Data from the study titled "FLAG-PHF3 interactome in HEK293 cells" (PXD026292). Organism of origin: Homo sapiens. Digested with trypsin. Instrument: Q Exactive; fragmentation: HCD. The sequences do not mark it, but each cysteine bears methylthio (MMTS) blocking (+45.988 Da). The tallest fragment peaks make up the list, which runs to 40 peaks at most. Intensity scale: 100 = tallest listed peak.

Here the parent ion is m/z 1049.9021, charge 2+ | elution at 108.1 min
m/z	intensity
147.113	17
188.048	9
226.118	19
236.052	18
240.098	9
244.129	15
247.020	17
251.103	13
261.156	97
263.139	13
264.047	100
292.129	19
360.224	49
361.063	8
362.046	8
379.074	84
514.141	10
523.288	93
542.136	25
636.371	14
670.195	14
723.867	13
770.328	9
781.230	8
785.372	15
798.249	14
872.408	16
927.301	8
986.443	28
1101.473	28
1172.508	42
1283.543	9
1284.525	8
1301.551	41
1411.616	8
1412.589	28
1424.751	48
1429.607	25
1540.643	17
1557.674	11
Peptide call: NCDYQQEADNSCIYVNK
Probability: 99%
Elemental formula: C84H127N23O32S4
Precursor mass error: -0.2 ppm
Explained intensity: 88%
Bond coverage: 15 of 16
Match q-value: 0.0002
Protein's organism: Homo sapiens
Observed mass: 2097.790 Da
Order taken from the database: N1-C2
Assignments:
| m/z | ion |
|---|---|
| 147.113 | y1 |
| 261.156 | y2 |
| 360.224 | y3 |
| 523.288 | y4 |
| 636.371 | y5 |
| 785.372 | y6 |
| 872.408 | y7 |
| 986.443 | y8 |
| 1101.473 | y9 |
| 1172.508 | y10 |
| 1301.551 | y11 |
| 1429.607 | y12 |
| 1557.674 | y13 |
| 264.047 | b2 |
| 379.074 | b3 |
| 542.136 | b4 |
| 670.195 | b5 |
| 798.249 | b6 |
| 927.301 | b7 |
| 244.129 | y2-NH3 |
| 1283.543 | y11-H2O |
| 1284.525 | y11-NH3 |
| 1412.589 | y12-NH3 |
| 1540.643 | y13-NH3 |
| 770.328 | y13-H2O²⁺ |
| 247.020 | b2-NH3 |
| 361.063 | b3-H2O |
| 362.046 | b3-NH3 |
| 781.230 | b6-NH3 |
| 236.052 | a2 |
| 514.141 | a4 |
| 263.139 | YV internal |
| 292.129 | YQ internal |